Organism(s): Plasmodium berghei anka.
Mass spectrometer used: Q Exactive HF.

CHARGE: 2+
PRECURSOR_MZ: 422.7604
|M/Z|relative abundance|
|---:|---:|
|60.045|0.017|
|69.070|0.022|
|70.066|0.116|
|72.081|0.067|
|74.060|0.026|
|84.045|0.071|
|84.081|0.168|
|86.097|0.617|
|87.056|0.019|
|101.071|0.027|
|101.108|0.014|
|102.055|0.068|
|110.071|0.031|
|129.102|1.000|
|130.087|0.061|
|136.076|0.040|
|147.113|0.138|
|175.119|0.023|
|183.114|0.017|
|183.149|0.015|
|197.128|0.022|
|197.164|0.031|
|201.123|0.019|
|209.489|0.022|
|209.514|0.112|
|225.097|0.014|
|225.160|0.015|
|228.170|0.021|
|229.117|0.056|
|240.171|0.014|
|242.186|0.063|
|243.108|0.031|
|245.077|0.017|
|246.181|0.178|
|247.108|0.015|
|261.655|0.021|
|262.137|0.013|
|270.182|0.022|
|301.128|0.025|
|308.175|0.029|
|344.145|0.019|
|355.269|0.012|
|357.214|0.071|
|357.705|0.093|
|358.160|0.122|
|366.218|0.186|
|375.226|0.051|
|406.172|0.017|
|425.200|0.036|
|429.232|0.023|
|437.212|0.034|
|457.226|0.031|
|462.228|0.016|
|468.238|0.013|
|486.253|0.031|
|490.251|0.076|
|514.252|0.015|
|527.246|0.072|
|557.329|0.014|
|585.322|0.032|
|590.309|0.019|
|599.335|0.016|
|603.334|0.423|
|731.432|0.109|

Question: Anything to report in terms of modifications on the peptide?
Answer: Yes. Mods: deamidation on N4.

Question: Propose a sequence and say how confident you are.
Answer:
* IKIN(+0.98)EVK, probability 99%

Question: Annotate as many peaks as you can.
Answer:
  147.113 y1
  246.181 y2
  375.226 y3
  490.251 y4
  603.334 y5
  731.432 y6
  366.218 y6^2+
  242.186 b2
  355.269 b3
  599.335 b5
  129.102 y1-H2O
  130.087 y1-NH3
  228.170 y2-H2O
  357.214 y3-H2O
  585.322 y5-H2O
  357.705 y6-NH3^2+
  225.160 b2-NH3
  201.123 IN(+0.98)-CO internal
  229.117 IN(+0.98) internal
  245.077 N(+0.98)E internal
  344.145 N(+0.98)EV internal
  358.160 IN(+0.98)E internal
  457.226 IN(+0.98)EV internal
  486.253 KIN(+0.98)E internal
  72.081 imm(V)
  84.045 imm(E-H2O)
  84.081 imm(K-NH3)
  86.097 imm(L/I)
  101.108 imm(K)
  102.055 imm(E)

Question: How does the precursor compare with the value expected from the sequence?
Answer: The mass error is -0.4 ppm, as the calculated m/z is 422.7606.